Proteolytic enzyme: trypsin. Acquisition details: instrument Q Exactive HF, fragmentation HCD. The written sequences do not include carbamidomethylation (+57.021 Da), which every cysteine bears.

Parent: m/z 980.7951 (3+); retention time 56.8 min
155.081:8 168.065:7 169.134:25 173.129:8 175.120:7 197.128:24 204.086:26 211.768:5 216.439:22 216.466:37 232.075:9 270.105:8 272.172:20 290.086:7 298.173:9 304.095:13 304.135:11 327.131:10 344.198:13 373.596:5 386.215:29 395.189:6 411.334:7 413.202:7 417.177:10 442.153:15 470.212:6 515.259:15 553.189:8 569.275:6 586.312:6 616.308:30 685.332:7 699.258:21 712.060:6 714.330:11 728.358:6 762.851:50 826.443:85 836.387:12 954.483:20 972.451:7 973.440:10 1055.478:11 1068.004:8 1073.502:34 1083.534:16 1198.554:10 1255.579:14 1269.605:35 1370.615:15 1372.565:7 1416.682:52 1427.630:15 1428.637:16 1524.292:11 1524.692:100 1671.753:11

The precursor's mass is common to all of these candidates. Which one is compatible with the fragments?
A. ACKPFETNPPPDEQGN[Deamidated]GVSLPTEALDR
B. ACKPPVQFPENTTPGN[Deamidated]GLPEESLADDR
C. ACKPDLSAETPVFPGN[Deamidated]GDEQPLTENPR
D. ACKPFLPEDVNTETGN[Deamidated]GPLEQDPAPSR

Option C. Matched fragment ions of the b and y series: 2 for A, 3 for B, 23 for C and 2 for D.

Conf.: almost certain
Assignments:
- y14, 1524.692
- y7, 826.443
- b13, 1416.682
- y14^2, 762.851
- b12, 1269.605
- b10, 1073.502
- y5, 616.308
- y3, 386.215
- int. PV-CO, 169.134
- int. PV, 197.128
- y2, 272.172
- y8, 954.483
- y9, 1083.534
- y13+i, 1428.637
- y4, 515.259
- y12, 1370.615
- y13, 1427.630
- y11, 1255.579
- int. PVF, 344.198
- y15^2, 836.387
- y15, 1671.753
- b10-H2O, 1055.478
- y13^2, 714.330
- int. FPGN[Deamidated], 417.177
- int. PGN[Deamidated]G, 327.131
- y10, 1198.554
- b2, 232.075
- int. PG, 155.081
- b6, 685.332
- b8-H2O^2, 413.202
- b9, 972.451
- y1, 175.120